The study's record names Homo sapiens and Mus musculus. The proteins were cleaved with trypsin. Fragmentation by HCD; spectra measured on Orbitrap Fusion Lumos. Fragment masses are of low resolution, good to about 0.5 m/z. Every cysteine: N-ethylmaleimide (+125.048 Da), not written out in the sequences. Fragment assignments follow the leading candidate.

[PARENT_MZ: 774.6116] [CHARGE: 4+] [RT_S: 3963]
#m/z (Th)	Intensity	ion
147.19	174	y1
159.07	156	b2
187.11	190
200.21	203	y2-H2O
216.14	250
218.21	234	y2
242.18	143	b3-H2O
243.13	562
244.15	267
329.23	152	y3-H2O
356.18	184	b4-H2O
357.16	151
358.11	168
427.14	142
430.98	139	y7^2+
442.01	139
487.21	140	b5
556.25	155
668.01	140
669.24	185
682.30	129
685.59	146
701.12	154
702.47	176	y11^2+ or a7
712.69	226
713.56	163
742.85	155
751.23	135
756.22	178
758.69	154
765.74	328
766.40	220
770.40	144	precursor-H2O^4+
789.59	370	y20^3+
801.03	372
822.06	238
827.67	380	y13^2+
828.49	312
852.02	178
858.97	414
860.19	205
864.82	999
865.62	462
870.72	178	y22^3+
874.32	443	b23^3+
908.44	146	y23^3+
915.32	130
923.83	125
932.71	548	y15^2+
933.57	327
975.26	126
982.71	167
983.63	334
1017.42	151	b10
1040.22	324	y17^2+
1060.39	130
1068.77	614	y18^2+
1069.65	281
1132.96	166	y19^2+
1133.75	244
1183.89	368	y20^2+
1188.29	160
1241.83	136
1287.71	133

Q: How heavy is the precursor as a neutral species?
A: It comes to 3094.417 Da, via (m/z − 1.00728) × 4.

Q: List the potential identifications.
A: ASTNIQDTEGNTPLHLACDEERVEEAK [confident]

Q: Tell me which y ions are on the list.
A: y1, y2, y7, y13, y15, y17, y18, y19, y20, y22 and y23.

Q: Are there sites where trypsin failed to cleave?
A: The count is 1, after R22.

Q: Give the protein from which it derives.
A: 26S proteasome non-ATPase regulatory subunit 10 (PSMD10, O75832, Homo sapiens), residues 163 to 189; it is shared, with other genes numbering 1.

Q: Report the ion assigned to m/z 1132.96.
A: m/z: 1132.96 | Ion: y19^2+ | Description: the last 19 residues (EGNTPLHLACDEERVEEAK), charge 2+